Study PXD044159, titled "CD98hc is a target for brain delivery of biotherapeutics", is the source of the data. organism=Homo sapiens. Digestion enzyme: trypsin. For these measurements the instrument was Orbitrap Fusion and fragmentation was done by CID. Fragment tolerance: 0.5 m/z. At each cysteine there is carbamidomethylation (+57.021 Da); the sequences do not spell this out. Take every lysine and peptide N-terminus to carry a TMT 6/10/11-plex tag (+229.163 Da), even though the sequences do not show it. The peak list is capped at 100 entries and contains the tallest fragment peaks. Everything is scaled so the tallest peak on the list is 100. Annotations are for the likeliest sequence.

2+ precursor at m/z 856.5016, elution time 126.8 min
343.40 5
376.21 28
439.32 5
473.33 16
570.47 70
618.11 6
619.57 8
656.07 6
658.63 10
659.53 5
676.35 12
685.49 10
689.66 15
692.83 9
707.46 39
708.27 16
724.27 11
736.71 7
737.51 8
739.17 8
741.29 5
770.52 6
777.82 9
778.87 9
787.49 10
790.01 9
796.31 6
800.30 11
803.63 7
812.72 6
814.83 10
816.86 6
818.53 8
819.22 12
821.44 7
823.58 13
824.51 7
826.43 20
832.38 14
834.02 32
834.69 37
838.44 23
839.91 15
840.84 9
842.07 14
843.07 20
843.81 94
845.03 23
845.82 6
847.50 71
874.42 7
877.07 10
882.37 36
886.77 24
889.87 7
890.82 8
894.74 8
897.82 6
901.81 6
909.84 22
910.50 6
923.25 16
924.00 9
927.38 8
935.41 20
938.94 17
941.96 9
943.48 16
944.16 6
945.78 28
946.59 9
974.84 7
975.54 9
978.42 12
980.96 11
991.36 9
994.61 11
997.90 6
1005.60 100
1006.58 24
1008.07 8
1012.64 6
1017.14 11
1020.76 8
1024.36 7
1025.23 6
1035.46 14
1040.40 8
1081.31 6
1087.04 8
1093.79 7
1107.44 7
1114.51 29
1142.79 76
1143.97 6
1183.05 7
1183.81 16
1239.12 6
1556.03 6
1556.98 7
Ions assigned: [(343.40, "b(1)"), (376.21, "y(1)"), (473.33, "y(2)"), (570.47, "y(3)"), (676.35, "b(3)"), (685.49, "y(9)²⁺"), (707.46, "y(4)"), (708.27, "y(4) 13C"), (847.50, "precursor-H2O²⁺"), (935.41, "y(6)"), (1005.60, "b(6)"), (1006.58, "b(6) 13C"), (1142.79, "b(7)"), (1143.97, "b(7) 13C"), (1183.81, "y(8)")]
Sequence: LWFTLDHPPK
How sure: very high, 99%
Modified residues: only the fixed ones
Monoisotopic mass: 1710.9863 Da
Mass error: +1.4 ppm
Matched intensity: 33%
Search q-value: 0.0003
Neutral mass: 1710.989 Da